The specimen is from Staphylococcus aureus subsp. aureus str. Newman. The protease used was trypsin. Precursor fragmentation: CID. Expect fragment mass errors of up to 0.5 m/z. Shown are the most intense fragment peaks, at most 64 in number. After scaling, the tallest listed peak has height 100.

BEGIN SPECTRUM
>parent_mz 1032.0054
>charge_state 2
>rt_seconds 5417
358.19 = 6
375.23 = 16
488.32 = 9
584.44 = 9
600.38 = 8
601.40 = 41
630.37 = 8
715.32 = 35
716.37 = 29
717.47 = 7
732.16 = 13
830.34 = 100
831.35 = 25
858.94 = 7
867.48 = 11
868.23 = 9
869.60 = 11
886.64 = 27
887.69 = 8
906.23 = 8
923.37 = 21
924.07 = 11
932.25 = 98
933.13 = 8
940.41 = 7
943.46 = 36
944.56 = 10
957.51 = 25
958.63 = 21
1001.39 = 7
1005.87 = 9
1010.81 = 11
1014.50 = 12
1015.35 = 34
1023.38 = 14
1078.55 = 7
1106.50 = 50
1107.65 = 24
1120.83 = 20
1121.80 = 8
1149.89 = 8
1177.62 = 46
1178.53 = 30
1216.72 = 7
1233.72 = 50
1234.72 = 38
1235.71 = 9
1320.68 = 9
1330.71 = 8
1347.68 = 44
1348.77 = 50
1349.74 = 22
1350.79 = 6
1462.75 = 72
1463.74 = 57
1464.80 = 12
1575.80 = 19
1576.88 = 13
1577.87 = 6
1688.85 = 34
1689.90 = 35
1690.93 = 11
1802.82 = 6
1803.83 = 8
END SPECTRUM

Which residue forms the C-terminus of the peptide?
That is lysine (K).

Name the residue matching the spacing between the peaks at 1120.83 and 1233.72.
Gap 112.89: leucine or isoleucine (L/I), residue mass 113.08.

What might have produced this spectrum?
* AEERNDDLYAGIDLINNK, firm

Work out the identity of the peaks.
358.19 -> y3-NH3, 375.23 -> y3, 488.32 -> y4, 584.44 -> y5-NH3, 600.38 -> b5, 601.40 -> y5, 715.32 -> b6, 732.16 -> b13(2+) or y13(2+), 830.34 -> b7, 831.35 -> b7 13C, 867.48 -> y15(2+), 869.60 -> y8-NH3, 886.64 -> y8, 887.69 -> y8 13C, 932.25 -> y16(2+), 940.41 -> y9-NH3, 943.46 -> b8, 944.56 -> b8 13C, 957.51 -> y9, 1078.55 -> a9, 1106.50 -> b9, 1107.65 -> b9 13C, 1120.83 -> y10, 1121.80 -> y10 13C, 1177.62 -> b10, 1178.53 -> b10 13C, 1216.72 -> y11-NH3, 1233.72 -> y11, 1234.72 -> y11 13C, 1347.68 -> b12, 1348.77 -> y12, 1349.74 -> y12 13C, 1462.75 -> b13, 1463.74 -> y13, 1464.80 -> y13 13C, 1575.80 -> b14, 1576.88 -> b14 13C, 1688.85 -> b15, 1689.90 -> b15 13C, 1802.82 -> b16, 1803.83 -> b16 13C

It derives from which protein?
Ribosome hibernation promotion factor (hpf, Q99VM3), residues 67 to 84.

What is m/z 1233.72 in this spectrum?
The peak at m/z 1233.72 belongs to y11, i.e. the last 11 residues (LYAGIDLINNK), charge 1+.